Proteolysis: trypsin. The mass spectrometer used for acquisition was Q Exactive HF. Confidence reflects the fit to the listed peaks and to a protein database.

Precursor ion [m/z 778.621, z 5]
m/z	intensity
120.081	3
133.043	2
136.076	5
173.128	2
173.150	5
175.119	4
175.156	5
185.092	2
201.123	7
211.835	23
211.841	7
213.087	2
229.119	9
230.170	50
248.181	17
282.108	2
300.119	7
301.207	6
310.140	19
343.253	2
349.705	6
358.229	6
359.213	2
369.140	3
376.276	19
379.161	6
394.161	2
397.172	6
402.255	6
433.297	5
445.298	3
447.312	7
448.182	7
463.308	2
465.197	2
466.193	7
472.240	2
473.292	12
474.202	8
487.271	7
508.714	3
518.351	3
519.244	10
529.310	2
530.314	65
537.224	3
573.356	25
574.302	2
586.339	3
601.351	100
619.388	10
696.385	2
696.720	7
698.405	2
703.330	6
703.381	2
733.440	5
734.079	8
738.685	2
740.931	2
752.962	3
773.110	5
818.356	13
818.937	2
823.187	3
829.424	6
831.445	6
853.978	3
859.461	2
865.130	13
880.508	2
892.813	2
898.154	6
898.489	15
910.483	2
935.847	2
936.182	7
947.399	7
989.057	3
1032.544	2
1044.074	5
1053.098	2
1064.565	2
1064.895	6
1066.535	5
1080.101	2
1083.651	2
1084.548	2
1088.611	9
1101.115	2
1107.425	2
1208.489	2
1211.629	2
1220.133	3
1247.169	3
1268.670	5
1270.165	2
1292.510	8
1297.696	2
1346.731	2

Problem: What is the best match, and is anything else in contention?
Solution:
* (tmt)-ATAGAPPDSSLVTYELHSRPEQDK(tmt)FSQAAK(tmt) (very high, 99%)

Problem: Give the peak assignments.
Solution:
376.276	y1
447.312	y2
518.351	y3
733.440	y5
880.508	y6
619.388	y7++
740.931	y9++
853.978	y11++
1044.074	y14++
696.385	y14+++
734.079	y15+++
831.445	y17+++
865.130	y18+++
1346.731	y19++
898.154	y19+++
935.847	y20+++
1064.565	y24+++
301.207	b1
402.255	b2
473.292	b3
530.314	b4
601.351	b5
698.405	b6
910.483	b8
1084.548	b10
1066.535	b10-H2O
445.298	a3
573.356	a5
173.128	int(SL-CO)
185.092	int(PD-CO)
201.123	int(SL)
213.087	int(PD)
282.108	int(PDS-H2O)
300.119	int(PDS)
310.140	int(PPD)
394.161	int(TYE)
397.172	int(PPDS)
120.081	imm F
136.076	imm Y
230.170	cleaved tag
898.489	y19+++ isotope
936.182	y20+++ isotope
1064.895	y24+++ isotope

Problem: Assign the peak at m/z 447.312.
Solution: m/z 447.312 is labelled y2, which refers to the last 2 residues (AK), charge 1+.

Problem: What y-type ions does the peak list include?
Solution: y1, y2, y3, y5, y6, y7, y9, y11, y14, y15, y17, y18, y19, y20 and y24.

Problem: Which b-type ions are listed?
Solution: b1, b2, b3, b4, b5, b6, b8 and b10.